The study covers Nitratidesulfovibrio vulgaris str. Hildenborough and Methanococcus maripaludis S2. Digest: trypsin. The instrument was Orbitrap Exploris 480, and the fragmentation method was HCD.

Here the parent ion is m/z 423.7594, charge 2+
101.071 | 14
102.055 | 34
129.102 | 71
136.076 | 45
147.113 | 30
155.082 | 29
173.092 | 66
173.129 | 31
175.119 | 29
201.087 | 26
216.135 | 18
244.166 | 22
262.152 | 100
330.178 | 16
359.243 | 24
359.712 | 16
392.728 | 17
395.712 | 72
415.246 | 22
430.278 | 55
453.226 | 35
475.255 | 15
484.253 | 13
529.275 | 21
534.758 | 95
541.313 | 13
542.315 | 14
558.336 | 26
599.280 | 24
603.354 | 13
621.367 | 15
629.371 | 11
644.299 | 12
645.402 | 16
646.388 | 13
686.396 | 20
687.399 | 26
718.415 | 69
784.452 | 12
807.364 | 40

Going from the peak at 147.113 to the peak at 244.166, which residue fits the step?
The difference is 97.053, which corresponds to proline (P), residue mass 97.053.

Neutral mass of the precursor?
A neutral mass of 845.504 Da follows from (m/z − 1.00728) × 2.

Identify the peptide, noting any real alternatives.
KPYLTPK
Est. probability: 95%

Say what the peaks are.
- 129.10: y1-H2O
- 136.08: immonium Y
- 147.11: y1
- 244.17: y2
- 359.71: y6 2+
- 415.25: precursor-NH3 2+
- 603.35: b5
- 621.37: y5
- 718.42: y6
Another precursor seems to contribute: SKNPGPGAQAAIR, 3+, precursor 422.90. Ions: y1 175.12, b2 216.14, b3 330.18, y3 359.24, y4 430.28, b5 484.25, y5 558.34, y6 629.37, y7 686.40